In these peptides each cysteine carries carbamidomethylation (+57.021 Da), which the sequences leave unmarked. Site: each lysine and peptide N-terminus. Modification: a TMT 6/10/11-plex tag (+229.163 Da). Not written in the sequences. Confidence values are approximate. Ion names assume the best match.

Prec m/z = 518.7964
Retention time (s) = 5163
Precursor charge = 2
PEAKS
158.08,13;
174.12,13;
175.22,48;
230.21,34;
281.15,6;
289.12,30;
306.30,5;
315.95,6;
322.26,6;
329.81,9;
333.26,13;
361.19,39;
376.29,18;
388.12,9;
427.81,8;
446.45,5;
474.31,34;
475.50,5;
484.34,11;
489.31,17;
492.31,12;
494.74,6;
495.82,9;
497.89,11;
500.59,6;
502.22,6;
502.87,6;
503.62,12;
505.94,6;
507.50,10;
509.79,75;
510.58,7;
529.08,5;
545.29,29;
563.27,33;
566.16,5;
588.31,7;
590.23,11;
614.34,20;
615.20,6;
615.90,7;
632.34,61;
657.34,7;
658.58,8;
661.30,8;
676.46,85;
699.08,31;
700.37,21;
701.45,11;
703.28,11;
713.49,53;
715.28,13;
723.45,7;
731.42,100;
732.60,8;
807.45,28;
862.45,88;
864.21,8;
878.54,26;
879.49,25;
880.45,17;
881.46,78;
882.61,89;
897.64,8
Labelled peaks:
731.42	b5
862.45	b6
676.46	y6
509.79	precursor-H2O++
632.34	b4
175.22	y1
361.19	b1
474.31	b2
563.27	y5
289.12	y2-NH3
545.29	b3
614.34	b4-H2O
333.26	a1
158.08	y1-NH3
492.31	y4
388.12	y3-NH3
329.81	y6-H2O++
732.60	b5 isotope
615.20	b4-H2O isotope
475.50	b2 isotope
306.30	y2
Proposed peptide: MLASVMR (0.99)
Modifications: only the fixed ones; Precursor error: +1.0 ppm; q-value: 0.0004; Source protein: DNA polymerase phi (PAPYR_5822, A0ABQ8UJM9); Residues: 700-706; Species: Paratrimastix pyriformis; Measured neutral mass: 1035.578 Da; Order taken from the database: none

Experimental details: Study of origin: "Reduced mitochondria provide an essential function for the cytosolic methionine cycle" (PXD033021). The sample comes from Paratrimastix pyriformis. Recorded for this sample: material: cells; tmt channels: differential centrifugation subcellular fractions (LOPIT). Cleavage enzyme: trypsin. Tandem mass spectra were obtained on Orbitrap Fusion by means of CID fragmentation. Low-resolution MS/MS; allow 0.5 m/z on fragment masses.